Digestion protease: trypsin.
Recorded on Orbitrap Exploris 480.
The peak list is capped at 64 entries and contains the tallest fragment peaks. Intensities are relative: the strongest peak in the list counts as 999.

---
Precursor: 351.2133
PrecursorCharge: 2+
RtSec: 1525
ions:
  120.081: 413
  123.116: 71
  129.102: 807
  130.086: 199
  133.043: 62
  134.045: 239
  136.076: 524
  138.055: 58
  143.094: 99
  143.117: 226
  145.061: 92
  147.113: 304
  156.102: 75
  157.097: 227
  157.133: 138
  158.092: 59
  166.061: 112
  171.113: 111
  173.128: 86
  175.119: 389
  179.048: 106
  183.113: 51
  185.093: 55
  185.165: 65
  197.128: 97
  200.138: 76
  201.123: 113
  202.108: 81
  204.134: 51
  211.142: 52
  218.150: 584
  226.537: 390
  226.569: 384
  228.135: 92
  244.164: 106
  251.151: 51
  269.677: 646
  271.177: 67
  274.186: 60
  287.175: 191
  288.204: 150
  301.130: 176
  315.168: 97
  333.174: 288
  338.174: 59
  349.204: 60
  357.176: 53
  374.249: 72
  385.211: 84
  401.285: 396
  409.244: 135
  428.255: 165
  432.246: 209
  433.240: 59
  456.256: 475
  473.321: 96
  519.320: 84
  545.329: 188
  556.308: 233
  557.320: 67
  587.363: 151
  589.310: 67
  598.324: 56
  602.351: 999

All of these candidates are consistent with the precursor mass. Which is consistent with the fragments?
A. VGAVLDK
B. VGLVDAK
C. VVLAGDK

B fits best. Counting the matched b and y ions gives 5 for A, 7 for B and 2 for C.

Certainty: very strong
Ion assignments: y1 147.113, y2 218.150, y3 333.174, y4 432.246, y5 545.329, y6 602.351, b2 157.097, y1-NH3 130.086, y2-H2O 200.138, y2-NH3 201.123, y3-H2O 315.168, a2 129.102, internal GLVD 385.211